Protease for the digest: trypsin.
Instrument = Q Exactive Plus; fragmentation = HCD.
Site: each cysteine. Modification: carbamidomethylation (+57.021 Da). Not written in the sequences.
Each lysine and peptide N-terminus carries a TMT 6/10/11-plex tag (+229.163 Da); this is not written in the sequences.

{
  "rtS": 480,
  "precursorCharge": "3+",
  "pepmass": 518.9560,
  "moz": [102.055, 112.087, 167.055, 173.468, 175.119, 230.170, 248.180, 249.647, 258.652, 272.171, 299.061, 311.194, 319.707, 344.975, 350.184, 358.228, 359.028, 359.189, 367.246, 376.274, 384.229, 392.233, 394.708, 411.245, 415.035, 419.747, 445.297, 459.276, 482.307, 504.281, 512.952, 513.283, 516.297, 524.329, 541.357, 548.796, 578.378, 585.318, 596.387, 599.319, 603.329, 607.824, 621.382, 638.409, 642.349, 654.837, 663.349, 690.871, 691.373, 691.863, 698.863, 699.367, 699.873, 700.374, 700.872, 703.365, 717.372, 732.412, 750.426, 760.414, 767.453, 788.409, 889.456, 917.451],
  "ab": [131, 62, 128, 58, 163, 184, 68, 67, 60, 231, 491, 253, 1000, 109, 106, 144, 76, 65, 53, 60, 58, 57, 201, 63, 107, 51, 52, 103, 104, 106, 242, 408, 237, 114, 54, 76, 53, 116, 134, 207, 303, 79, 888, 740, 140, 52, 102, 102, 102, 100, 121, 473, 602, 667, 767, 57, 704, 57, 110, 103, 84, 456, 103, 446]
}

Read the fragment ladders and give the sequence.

Precursor at m/z 518.9560 and 3+, hence neutral mass 1553.846 Da.

y ladder from the C-terminus, baseline water + proton = 19.018:
y1 175.119: +156.101 = R
y2 272.171: +97.052 = P
y4 541.357: +269.186 = possibly L/I + R
y5 638.409: +97.052 = P
y6 767.453: +129.044 = E
Taking the last y ion from MH+ leaves 787.40 = an unassigned stretch

For the b series, read from the N-terminus and start from a proton (1.007):
b1 358.228: +357.221 = Q with the terminal +229.16
b2 459.276: +101.048 = T
b3 516.297: +57.021 = G
b4 603.329: +87.032 = S
b5 717.372: +114.043 = N
b6 788.409: +71.037 = A
b7 917.451: +129.042 = E

Partial sequence: QTGSNAEP[gap 269.186]PR.

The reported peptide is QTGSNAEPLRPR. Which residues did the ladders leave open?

- LR: calculated 269.185, observed 269.186
The peptide's calculated mass is 1553.848 Da.

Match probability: 99%
Marked peaks: 102.055 E immonium | 112.087 R-NH3 immonium | 175.119 y1 | 230.170 cleaved tag | 272.171 y2 | 311.194 y5-NH3^2 | 319.707 y5^2 | 358.228 b1 | 367.246 internal PLR | 384.229 y6^2 | 411.245 y3-NH3 | 419.747 y7^2 | 459.276 b2 | 512.952 precursor-H2O^3 | 513.283 precursor-NH3^3 | 516.297 b3 | 524.329 y4-NH3 | 541.357 y4 | 548.796 y10^2 | 585.318 b4-H2O | 599.319 y11^2 | 603.329 b4 | 621.382 y5-NH3 | 638.409 y5 | 642.349 b10^2 | 690.871 b11^2 | 691.373 b11^2 13C | 699.367 b5-H2O | 717.372 b5 | 750.426 y6-NH3 | 760.414 a6 | 767.453 y6 | 788.409 b6 | 889.456 a7 | 917.451 b7